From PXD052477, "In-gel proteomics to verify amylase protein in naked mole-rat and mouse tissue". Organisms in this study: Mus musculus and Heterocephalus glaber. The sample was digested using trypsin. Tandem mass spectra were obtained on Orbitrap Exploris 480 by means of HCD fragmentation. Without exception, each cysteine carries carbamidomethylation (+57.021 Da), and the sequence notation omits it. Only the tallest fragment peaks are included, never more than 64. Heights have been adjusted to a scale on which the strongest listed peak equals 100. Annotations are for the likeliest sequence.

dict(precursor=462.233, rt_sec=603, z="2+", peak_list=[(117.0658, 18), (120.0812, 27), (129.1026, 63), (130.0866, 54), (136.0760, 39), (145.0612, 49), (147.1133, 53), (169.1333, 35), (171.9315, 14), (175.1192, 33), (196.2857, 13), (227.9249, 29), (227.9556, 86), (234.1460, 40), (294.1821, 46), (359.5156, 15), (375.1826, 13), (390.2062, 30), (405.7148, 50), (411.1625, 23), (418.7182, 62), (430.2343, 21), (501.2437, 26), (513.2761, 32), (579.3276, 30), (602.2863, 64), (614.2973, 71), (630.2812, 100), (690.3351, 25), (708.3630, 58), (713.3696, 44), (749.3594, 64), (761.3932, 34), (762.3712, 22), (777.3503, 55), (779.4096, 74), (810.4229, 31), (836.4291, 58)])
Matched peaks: 117.0658 (a2), 120.0812 (immonium F), 129.1026 (y1-H2O), 130.0866 (y1-NH3), 145.0612 (b2), 147.1133 (y1), 294.1821 (y2), 390.2062 (y6(2+)), 418.7182 (y7(2+)), 501.2437 (b5), 579.3276 (y4), 630.2812 (b6), 708.3630 (y5), 749.3594 (a7), 761.3932 (y6-H2O), 777.3503 (b7), 779.4096 (y6), 836.4291 (y7)
Sequence: SGAEREFK, probability 99%
Modifications: none
Formula: C39H62N12O14
Theoretical neutral mass: 922.4508 Da
Explained intensity: 56%
Bonds covered: 7 of 7
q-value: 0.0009
Precursor neutral mass: 922.451 Da
Stretches of unproven order: none